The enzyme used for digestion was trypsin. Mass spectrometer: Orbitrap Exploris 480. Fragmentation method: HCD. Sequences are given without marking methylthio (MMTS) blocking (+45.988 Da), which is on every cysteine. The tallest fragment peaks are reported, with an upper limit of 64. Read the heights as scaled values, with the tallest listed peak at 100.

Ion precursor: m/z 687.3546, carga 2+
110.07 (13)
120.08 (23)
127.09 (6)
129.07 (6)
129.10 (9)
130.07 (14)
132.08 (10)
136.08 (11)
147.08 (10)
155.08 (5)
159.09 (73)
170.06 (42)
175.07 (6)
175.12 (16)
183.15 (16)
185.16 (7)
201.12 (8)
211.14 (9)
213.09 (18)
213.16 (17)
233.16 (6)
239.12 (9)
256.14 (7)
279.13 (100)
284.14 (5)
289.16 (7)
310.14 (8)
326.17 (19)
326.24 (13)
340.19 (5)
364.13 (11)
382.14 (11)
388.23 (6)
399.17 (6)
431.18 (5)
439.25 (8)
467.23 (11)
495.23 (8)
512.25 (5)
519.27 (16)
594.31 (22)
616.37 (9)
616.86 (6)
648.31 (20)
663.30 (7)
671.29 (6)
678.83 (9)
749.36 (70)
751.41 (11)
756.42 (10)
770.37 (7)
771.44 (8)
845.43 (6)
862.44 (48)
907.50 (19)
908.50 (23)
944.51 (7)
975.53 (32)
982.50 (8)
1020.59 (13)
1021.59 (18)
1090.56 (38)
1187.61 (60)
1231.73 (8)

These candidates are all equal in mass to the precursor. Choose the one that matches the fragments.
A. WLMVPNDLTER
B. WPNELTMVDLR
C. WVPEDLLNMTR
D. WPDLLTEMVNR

Choose D, WPDLLTEMVNR. Tally of matched b and y ions: 3 for A, 5 for B, 5 for C and 14 for D.

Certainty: 90%
Peak annotations:
159.09  immonium W
175.12  y1
213.09  internal PD
256.14  a2
284.14  b2
289.16  y2
326.17  internal PDL
388.23  y3
399.17  b3
439.25  internal PDLL
512.25  b4
519.27  y4
594.31  y10(2+)
648.31  y5
678.83  precursor-NH3(2+)
749.36  y6
862.44  y7
975.53  y8
1090.56  y9
1187.61  y10